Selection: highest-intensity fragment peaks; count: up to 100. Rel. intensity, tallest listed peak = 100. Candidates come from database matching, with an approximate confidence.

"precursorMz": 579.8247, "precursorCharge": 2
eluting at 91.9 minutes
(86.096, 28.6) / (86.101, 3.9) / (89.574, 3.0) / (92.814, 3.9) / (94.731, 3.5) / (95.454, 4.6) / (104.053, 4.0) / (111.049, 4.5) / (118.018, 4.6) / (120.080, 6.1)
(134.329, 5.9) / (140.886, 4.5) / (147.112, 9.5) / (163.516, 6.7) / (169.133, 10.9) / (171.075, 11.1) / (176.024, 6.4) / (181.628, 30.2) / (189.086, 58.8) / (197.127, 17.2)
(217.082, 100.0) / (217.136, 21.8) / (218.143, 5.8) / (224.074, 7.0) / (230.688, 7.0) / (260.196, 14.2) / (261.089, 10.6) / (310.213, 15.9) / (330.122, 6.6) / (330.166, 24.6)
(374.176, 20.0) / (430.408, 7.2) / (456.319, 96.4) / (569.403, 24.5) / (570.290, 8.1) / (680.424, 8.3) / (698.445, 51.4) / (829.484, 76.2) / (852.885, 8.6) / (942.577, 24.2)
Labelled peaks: 147.112 [y1 +K]; 260.196 [y2 +L]; 456.319 [y4 +PV]; 569.403 [y5 +I]; 698.445 [y6 +E]; 829.484 [y7 +M]; 942.577 [y8 +I]; 217.082 [b2 +SE]; 330.166 [b3 +I]; 189.086 [a2]; 169.133 [int(PV-CO)]; 197.127 [int(PV)]; 261.089 [int(ME)]; 310.213 [int(IPV)]; 374.176 [int(EIM)]; 86.096 [imm L/I]; 104.053 [imm M]
Match: SEIMEIPVLK, probability 0.99
Chemical formula: C52H91N11O16S
Cleavages seen: 7 of 9
Protein's organism: Arabidopsis thaliana
Specificity: one end was not made by the enzyme
Residues whose order the peaks leave open: S1-E2, P7-V8

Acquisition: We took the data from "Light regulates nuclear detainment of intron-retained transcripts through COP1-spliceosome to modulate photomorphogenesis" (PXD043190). Material from Arabidopsis thaliana was analysed. Experimental condition: genotype: DCS1 overexpression (YFP tag); treatment: immunoprecipitation bait DCS1 (YFP tag). Protease used: trypsin. These are HCD spectra acquired on Orbitrap Fusion.